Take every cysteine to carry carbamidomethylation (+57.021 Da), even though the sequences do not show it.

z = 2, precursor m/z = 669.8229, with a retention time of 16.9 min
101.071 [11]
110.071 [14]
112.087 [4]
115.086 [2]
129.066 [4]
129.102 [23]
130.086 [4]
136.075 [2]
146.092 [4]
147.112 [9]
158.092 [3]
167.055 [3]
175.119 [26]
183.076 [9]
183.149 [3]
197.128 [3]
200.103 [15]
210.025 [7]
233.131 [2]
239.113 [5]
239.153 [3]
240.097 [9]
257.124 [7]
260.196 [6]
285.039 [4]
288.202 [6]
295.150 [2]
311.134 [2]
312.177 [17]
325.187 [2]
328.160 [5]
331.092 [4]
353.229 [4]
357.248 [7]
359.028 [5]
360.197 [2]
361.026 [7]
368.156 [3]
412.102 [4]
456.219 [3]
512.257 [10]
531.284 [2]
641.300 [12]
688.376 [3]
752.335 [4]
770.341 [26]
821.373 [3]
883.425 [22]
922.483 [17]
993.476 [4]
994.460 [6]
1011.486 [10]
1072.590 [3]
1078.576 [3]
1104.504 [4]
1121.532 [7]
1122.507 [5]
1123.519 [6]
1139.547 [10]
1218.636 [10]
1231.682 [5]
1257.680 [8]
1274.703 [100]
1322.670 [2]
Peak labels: 101.071 imm Q, 110.071 imm H, 112.087 imm R-NH3, 158.092 y1-NH3, 175.119 y1, 183.076 b2-NH3, 200.103 b2, 295.150 y2-NH3, 311.134 b3-NH3, 312.177 y2, 328.160 b3, 456.219 b4, 512.257 y4, 641.300 y5, 752.335 y6-H2O, 770.341 y6, 883.425 y7, 993.476 y8-H2O, 994.460 y8-NH3, 1011.486 y8, 1121.532 y9-H2O, 1122.507 y9-NH3, 1123.519 y9-NH3 isotope, 1139.547 y9
Potential peptides:
1) AQQQIEEAEHR (0.99)
Mods: none
Monoisotopic mass: 1337.6324 Da
Mass error: -0.9 ppm
Explained intensity: 43%
Bond coverage: 8 of 10
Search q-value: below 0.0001
Order not shown by the fragments: A1-Q2, A8-E9

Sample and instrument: The origin of the sample is Schistosoma mansoni. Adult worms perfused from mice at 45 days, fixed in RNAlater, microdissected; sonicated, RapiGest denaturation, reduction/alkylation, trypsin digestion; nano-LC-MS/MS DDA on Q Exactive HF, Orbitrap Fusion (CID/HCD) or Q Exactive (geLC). The sample: material: male head; time: adult, 45 days after mouse infection; sex: male. The digest was prepared with trypsin.